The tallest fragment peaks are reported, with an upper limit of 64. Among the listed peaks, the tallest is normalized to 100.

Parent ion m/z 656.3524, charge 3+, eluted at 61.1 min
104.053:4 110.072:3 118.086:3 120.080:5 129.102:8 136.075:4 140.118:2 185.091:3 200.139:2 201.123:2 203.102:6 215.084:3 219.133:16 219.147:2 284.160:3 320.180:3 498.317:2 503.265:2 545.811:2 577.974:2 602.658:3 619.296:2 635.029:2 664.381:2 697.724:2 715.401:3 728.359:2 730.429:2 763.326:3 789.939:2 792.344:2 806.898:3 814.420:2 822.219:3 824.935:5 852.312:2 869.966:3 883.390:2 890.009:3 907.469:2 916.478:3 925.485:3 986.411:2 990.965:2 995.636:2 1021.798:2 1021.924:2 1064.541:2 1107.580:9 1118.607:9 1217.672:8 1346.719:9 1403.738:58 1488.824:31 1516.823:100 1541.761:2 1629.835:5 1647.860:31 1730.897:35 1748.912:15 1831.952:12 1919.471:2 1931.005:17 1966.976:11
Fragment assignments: imm(M) at 104.053; imm(H) at 110.072; y1 at 118.086; imm(F) at 120.080; int TT-18 at 185.091; b2 at 200.139; y2-18 at 201.123; int TT at 203.102; y2 at 219.133; y3 at 320.180; b9^2 at 503.265; b6 at 664.381; b17-18^2 at 916.478; b17^2 at 925.485; b10 at 1118.607; b11 at 1217.672; b12 at 1346.719; b13 at 1403.738; a14 at 1488.824; b14 at 1516.823; b15 at 1647.860; b16-18 at 1730.897; b16 at 1748.912; b17-18 at 1831.952
Best candidate: AKVIHDHFGIVEGLMTTV [confident, 99%]
Mass error: +0.4 ppm
Backbone bonds with an ion: 11 of 17
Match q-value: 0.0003

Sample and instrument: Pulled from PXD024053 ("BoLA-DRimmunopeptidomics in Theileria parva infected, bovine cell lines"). The sample material stems from Bos taurus. Cell lysis, BoLA-I depletion then BoLA-DR immunoaffinity capture (ILA-21), acid elution, RP-HPLC fractionation with odd/even pooling; nanoLC-MS/MS on PepMap C18, HCD top20 on Orbitrap Fusion Lumos or Q Exactive HF-X. No enzymatic digestion preceded the measurement of these peptides.